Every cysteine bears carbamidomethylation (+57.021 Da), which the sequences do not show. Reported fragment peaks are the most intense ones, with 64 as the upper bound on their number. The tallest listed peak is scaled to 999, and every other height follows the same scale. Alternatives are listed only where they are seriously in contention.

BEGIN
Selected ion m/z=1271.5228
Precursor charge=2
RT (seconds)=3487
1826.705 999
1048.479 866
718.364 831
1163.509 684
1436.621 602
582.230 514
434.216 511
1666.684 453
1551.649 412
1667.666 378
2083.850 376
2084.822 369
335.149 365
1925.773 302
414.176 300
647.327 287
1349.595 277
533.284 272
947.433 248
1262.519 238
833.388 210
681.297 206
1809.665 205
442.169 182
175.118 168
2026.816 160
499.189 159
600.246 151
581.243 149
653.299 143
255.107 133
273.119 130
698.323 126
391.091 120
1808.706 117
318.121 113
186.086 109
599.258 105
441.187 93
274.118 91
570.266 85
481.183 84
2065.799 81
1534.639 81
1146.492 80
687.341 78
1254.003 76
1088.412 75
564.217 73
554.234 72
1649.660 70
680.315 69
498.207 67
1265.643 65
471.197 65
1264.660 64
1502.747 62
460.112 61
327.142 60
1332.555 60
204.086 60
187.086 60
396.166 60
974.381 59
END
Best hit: QGSWGTVCDDSWDTNDANVVCR
Confidence: 99%
Not ruled out: n/a
Chemical formula: C103H152N32O40S2 | Error: +1.0 ppm | Share of listed intensity explained: 76% | Bonds covered: 20 of 21 | Organism: Homo sapiens | Measured neutral mass: 2541.031 Da | Termini: one end was not made by the enzyme | Stretches of unproven order: Q1-G2
What each peak is: {"175.118": "y1", "335.149": "y2", "434.216": "y3", "533.284": "y4", "647.327": "y5", "718.364": "y6", "833.388": "y7", "947.433": "y8", "1048.479": "y9", "1163.509": "y10", "1349.595": "y11", "1436.621": "y12", "1551.649": "y13", "1666.684": "y14", "1826.705": "y15", "1925.773": "y16", "2026.816": "y17", "2083.850": "y18", "186.086": "b2", "273.119": "b3", "318.121": "y2-NH3", "1146.492": "y10-NH3", "1332.555": "y11-NH3", "1649.660": "y14-NH3", "1808.706": "y15-H2O", "1809.665": "y15-NH3", "255.107": "b3-H2O", "441.187": "b4-H2O", "442.169": "b4-NH3", "498.207": "b5-H2O", "499.189": "b5-NH3", "599.258": "b6-H2O", "600.246": "b6-NH3", "698.323": "b7-H2O", "1088.412": "b10-H2O", "1262.519": "prec-H2O²⁺", "274.118": "int SW", "391.091": "int CDD"}

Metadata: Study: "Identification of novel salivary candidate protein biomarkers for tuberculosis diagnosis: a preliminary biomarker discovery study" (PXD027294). The sample analysed here came from Homo sapiens. Sample conditions: material: saliva. Digested with trypsin. Mass spectrometer: Q Exactive. Fragmentation method: HCD.